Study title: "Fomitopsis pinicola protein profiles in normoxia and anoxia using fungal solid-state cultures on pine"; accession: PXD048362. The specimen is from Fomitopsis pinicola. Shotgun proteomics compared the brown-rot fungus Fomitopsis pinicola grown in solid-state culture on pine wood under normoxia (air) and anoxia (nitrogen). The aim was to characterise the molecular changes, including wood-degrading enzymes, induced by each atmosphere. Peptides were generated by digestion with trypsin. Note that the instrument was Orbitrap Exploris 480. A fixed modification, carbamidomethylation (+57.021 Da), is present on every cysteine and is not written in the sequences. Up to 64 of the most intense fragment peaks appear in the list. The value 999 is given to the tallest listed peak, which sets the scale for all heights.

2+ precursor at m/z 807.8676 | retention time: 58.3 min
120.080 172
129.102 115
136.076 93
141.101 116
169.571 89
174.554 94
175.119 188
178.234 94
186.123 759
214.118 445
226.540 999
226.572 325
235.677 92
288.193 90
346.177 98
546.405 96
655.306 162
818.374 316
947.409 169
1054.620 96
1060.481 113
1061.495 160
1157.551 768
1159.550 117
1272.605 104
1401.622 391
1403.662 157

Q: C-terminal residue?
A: R, that is, arginine.

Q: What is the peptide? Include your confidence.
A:
- NVEDPLEYSYTER: firm

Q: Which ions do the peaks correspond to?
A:
ion	m/z
imm Y	136.08
y1	175.12
a2	186.12
b2	214.12
y5	655.31
y6	818.37
y7	947.41
y8	1060.48
y9	1157.55
y11	1401.62

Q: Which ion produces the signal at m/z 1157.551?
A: The identity of the m/z 1157.551 peak is y9: the last 9 residues (PLEYSYTER), charge 1+.

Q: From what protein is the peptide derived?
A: Ketoreductase domain-containing protein (FOMPIDRAFT_67625, S8G615, Fomitopsis schrenkii), residues 590 to 602.

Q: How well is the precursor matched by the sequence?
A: The calculated m/z equals 807.8677; accordingly, the error equals -0.2 ppm.